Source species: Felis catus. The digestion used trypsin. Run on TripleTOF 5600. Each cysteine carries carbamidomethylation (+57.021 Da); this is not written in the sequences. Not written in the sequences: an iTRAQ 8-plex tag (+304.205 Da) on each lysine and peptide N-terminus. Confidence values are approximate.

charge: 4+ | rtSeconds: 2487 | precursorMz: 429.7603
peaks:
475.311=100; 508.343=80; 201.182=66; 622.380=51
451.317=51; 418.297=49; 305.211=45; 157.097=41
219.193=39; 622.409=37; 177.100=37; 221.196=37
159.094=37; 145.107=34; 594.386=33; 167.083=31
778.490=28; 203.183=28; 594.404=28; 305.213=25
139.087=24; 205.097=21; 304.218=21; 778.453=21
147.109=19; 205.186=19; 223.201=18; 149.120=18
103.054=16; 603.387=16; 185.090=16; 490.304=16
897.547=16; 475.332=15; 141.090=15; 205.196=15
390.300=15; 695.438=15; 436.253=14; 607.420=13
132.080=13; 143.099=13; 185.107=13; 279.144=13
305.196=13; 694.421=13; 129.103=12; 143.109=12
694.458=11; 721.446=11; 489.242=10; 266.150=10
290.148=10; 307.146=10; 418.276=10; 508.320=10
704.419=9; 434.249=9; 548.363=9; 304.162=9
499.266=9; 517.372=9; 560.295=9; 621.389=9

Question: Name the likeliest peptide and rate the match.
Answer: IGFVGFPSVGK
How sure: 99%

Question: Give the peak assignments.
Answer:
304.16  internal GFV
305.21  tag ion
390.30  a1
418.30  b1
451.32  y1
475.31  b2
508.34  y2
594.39  a3
622.38  b3
721.45  b4
778.49  b5

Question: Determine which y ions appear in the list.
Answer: y1 and y2.

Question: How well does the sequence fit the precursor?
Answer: Compared with the calculated m/z (429.7631), the error amounts to -6.4 ppm.

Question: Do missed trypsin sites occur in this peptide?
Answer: Count: 0.